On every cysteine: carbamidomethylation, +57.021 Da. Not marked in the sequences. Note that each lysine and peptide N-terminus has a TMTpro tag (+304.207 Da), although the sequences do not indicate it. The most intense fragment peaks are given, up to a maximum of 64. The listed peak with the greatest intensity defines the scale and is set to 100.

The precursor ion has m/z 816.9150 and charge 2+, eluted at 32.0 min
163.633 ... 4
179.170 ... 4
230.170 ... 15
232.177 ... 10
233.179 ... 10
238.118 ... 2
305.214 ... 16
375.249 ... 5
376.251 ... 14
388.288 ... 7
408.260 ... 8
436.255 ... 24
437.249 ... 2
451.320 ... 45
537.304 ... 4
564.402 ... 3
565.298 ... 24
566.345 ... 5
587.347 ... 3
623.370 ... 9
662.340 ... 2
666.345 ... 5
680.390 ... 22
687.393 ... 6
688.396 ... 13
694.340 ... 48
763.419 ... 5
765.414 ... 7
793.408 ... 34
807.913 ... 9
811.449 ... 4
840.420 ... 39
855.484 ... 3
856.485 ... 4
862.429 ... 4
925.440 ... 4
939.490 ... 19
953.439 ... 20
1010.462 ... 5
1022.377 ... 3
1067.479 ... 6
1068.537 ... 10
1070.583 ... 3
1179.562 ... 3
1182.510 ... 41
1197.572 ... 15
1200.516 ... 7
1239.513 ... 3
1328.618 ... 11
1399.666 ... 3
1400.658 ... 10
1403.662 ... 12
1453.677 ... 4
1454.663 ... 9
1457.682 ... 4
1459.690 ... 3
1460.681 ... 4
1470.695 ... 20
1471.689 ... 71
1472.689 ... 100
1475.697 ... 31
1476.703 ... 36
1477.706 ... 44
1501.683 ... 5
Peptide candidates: {"MEEVCGGDK": 0.99}
Modifications: only the fixed ones
Elemental formula: C55[13C]14H115N13[15N]4O23S2
Calculated mass: 1631.8144 Da
Protein match: Atlastin-1 (Atl1, Q8BH66)
Residues: 371-379
Species: Mus musculus
Measured neutral mass: 1631.815 Da
Explained peaks: 451.320 [y1 +K] | 566.345 [y2 +D] | 623.370 [y3 +G] | 680.390 [y4 +G] | 840.420 [y5 +C] | 939.490 [y6 +V] | 1068.537 [y7 +E] | 1197.572 [y8 +E] | 436.255 [b1 +M] | 565.298 [b2 +E] | 694.340 [b3 +E] | 793.408 [b4 +V] | 953.439 [b5 +C] | 1010.462 [b6 +G] | 1067.479 [b7 +G] | 1182.510 [b8 +D] | 1179.562 [y8-18] | 408.260 [a1] | 537.304 [a2] | 666.345 [a3] | 765.414 [a4] | 925.440 [a5] | 807.913 [precursor-18^2+] | 305.214 [intact tag]

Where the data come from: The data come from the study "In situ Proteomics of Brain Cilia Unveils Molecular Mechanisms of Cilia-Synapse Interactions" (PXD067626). The sample was prepared from Mus musculus. Experimental condition: extract: streptavidin-enriched biotinylated proteins; fraction: fraction 4. Proteolysis: trypsin. Spectra were acquired by HCD fragmentation.